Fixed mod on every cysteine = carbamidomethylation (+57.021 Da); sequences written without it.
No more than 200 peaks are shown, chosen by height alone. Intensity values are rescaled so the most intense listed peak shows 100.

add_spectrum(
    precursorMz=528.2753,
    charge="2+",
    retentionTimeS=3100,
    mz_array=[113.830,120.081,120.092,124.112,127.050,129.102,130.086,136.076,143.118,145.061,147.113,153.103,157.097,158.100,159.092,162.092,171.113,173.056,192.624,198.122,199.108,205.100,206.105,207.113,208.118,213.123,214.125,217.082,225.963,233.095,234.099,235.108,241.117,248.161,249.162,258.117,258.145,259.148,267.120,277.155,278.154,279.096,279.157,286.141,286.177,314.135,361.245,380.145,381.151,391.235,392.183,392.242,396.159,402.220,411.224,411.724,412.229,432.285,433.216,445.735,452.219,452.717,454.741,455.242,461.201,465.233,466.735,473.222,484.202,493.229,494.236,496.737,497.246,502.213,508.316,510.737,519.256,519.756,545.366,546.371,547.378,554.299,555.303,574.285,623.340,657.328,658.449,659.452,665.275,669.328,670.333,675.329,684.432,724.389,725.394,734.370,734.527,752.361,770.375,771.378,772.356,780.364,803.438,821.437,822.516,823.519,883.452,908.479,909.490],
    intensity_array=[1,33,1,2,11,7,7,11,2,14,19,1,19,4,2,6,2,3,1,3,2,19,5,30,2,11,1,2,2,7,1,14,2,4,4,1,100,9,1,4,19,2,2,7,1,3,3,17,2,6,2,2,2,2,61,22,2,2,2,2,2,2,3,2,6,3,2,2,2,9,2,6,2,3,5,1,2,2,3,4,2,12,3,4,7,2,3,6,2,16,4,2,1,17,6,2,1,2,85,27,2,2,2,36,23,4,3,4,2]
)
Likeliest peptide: FSPTDFLTK
Estimated confidence: secure
Formula: C50H74N10O15; Matched intensity: 35%; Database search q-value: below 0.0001; Measured neutral mass: 1054.536 Da
Identified fragments: y1+ 147.11, y2+ 248.16, y3+ 361.25, y4+ 508.32, y5+ 623.34, y6+ 724.39, y7+ 821.44, y7++ 411.22, y8+ 908.48, y8++ 454.74, b2+ 235.11, y1-H2O+ 129.10, y1-NH3+ 130.09, y7-H2O+ 803.44, y7-H2O++ 402.22, y8-H2O++ 445.74, a2+ 207.11, internal-SPT 286.14, internal-PTD 314.14, internal-PTDF 461.20, internal-PTDFL 574.29, immonium F 120.08, a2+ M+1 208.12, y7++ M+1 411.72, y7++ M+2 412.23, y8++ M+1 455.24, y6+ M+1 725.39, y8+ M+1 909.49
Probably mixed in: TMYLITALK (2+, m/z 527.30): b2+ 233.10, b3+ 396.16, y4+ 432.29, y5+ 545.37, y6+ 658.45

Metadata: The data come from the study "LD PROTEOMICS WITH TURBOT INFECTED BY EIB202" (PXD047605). This sample is of Scophthalmus maximus origin. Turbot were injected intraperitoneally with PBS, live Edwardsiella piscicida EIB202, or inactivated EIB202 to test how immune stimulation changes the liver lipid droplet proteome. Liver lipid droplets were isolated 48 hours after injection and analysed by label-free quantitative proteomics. Recorded for this sample: material: liver lipid droplets; time: 48 hours post-injection; treatment: PBS injection (control). Proteolysis: trypsin. Acquisition details: instrument Q Exactive HF, fragmentation HCD.